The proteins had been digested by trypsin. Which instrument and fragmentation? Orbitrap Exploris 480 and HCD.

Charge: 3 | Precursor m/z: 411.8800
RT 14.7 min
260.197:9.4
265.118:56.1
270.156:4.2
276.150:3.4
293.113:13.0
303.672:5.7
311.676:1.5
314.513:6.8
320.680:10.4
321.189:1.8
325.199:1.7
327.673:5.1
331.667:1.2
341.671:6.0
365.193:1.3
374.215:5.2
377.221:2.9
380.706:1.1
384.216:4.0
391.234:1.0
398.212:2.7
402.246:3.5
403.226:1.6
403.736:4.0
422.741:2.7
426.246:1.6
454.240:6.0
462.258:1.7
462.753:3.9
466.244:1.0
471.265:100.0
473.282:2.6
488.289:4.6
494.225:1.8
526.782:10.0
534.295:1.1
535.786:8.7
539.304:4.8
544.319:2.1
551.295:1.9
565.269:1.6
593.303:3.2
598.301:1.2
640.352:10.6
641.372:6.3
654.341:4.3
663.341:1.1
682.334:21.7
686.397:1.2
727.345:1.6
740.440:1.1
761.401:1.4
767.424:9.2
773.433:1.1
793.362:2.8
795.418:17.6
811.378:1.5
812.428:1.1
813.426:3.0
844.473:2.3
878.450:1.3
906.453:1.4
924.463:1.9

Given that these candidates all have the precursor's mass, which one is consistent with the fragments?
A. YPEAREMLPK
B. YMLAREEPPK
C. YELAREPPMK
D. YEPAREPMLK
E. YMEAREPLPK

D, that is, YEPAREPMLK.

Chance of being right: 99%
Assignments:
260.197	y2
265.118	a2
293.113	b2
314.513	y8+++
325.199	internal PAR
374.215	y3-NH3
391.234	y3
422.741	y7++
454.240	internal EPAR
462.258	y8-H2O++
462.753	y8-NH3++
471.265	y8++
488.289	y4
526.782	y9-H2O++
535.786	y9++
551.295	internal PAREP
682.334	internal PAREPM
773.433	y6
844.473	y7
Looks chimeric with: DIQHVPAVQAR, charge 3, m/z 411.89; its peaks: y4 473.282, y5 544.319, b5 593.303, y6 641.372, y7 740.440